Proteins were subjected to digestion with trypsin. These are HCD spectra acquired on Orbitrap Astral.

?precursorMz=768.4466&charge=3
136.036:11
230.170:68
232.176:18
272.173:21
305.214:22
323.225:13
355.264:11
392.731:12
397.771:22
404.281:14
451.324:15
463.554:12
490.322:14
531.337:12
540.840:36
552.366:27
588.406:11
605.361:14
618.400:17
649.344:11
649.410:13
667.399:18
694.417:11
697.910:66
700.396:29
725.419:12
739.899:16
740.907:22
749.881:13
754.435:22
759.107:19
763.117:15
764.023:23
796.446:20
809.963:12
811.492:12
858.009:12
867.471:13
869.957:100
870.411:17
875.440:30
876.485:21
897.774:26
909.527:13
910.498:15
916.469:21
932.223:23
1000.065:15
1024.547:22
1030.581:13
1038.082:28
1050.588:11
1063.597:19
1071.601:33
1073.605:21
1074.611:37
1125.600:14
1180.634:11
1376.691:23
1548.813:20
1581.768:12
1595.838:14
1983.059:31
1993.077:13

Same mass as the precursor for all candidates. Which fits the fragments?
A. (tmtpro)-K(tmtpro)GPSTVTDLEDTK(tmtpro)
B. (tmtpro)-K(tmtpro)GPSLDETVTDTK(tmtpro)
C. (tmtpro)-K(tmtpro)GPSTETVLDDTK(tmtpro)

(tmtpro)-K(tmtpro)GPSTVTDLEDTK(tmtpro), labeled A.

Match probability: 0.99
Fragment assignments: 305.214 [intact tag], 397.771 [b2^2], 451.324 [y1], 531.337 [b5-H2O^2], 552.366 [y2], 667.399 [y3], 697.910 [b8^2], 796.446 [y4], 809.963 [b10-H2O^2], 867.471 [b11-H2O^2], 876.485 [b11^2], 909.527 [y5], 1024.547 [y6], 1125.600 [y7], 1548.813 [y12-H2O]